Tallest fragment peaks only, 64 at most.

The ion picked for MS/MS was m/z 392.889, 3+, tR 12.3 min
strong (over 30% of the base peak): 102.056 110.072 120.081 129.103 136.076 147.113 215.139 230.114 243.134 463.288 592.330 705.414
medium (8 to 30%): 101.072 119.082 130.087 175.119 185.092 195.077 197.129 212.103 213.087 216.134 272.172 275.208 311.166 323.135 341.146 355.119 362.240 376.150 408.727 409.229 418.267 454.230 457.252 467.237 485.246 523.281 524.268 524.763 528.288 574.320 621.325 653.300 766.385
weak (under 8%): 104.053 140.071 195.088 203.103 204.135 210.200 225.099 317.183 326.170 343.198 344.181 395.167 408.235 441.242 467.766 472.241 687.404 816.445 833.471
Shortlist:
#1 LETQLETSKK | secure
Mods: none
Formula: C50H89N13O19
Matched intensity: 51%
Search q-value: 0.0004
Protein match: Major antigen-like (LOC116302482, A0A6P8ILJ0)
Protein positions: 955-964
Neutral mass: 1175.645 Da
Stretches of unproven order: L1-E2
Assignments:
m/z 101.07: immonium Q
m/z 102.06: immonium E
m/z 129.10: y(1)-H2O+
m/z 130.09: y(1)-NH3+
m/z 147.11: y(1)+
m/z 215.14: a(2)+
m/z 243.13: b(2)+
m/z 275.21: y(2)+
m/z 317.18: internal TSK
m/z 326.17: b(3)-H2O+
m/z 343.20: internal TQL
m/z 344.18: b(3)+
m/z 362.24: y(3)+
m/z 408.24: y(7)-H2O++
m/z 408.73: y(7)-NH3++
m/z 454.23: b(4)-H2O+
m/z 463.29: y(4)+
m/z 467.77: y(8)++
m/z 472.24: b(4)+
m/z 523.28: y(9)-H2O++
m/z 574.32: y(5)-H2O+
m/z 592.33: y(5)+
m/z 687.40: y(6)-H2O+
m/z 705.41: y(6)+
m/z 816.45: y(7)-NH3+
m/z 833.47: y(7)+

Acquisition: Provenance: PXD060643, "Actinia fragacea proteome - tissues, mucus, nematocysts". The sample comes from Actinia fragacea. Peptides were produced with trypsin as the protease. Instrument = Q Exactive HF; fragmentation = HCD.